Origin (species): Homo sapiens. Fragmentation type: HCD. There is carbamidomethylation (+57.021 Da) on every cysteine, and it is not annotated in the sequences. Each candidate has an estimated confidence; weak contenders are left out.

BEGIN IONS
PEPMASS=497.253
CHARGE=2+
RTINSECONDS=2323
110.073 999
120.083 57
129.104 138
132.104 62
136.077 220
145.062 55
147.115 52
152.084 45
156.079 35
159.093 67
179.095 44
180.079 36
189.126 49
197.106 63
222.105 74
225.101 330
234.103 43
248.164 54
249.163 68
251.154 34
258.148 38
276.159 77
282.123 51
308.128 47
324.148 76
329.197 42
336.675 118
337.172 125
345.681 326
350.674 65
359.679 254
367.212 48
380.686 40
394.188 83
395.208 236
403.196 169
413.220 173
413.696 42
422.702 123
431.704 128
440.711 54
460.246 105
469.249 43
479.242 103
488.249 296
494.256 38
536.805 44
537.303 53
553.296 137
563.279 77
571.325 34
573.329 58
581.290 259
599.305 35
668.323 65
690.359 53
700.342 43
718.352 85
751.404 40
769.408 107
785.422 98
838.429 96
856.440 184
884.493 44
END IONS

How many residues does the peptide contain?
The peptide has 9 residues.

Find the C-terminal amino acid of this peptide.
The residue is leucine or isoleucine (L/I).

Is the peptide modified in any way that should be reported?
No, nothing to report.

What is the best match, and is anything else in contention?
HSGLWHSGL
Confidence: near certain

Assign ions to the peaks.
110.073: H immonium, 132.104: y1+, 145.062: internal SG, 159.093: W immonium, 189.126: y2+, 197.106: a2+, 225.101: b2+, 258.148: y3-H2O+, 276.159: y3+, 282.123: b3+, 324.148: internal WH, 350.674: b6-H2O++, 359.679: b6++, 367.212: a4+, 394.188: b7-H2O++, 395.208: b4+, 403.196: b7++, 413.220: y4+, 422.702: b8-H2O++, 431.704: b8++, 488.249: precursor-H2O++, 494.256: internal GLWH, 553.296: a5+, 563.279: b5-H2O+, 581.290: b5+, 599.305: y5+, 690.359: a6+, 700.342: b6-H2O+, 718.352: b6+, 751.404: y7-H2O+, 769.408: y7+, 838.429: y8-H2O+, 856.440: y8+

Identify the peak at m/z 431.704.
The identity of the m/z 431.704 peak is b8++: the first 8 residues (HSGLWHSG), charge 2+.

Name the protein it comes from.
Torsin-1B (TOR1B, O14657), residues 256 to 264.

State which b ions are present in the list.
b2, b3, b4, b5, b6, b7 and b8.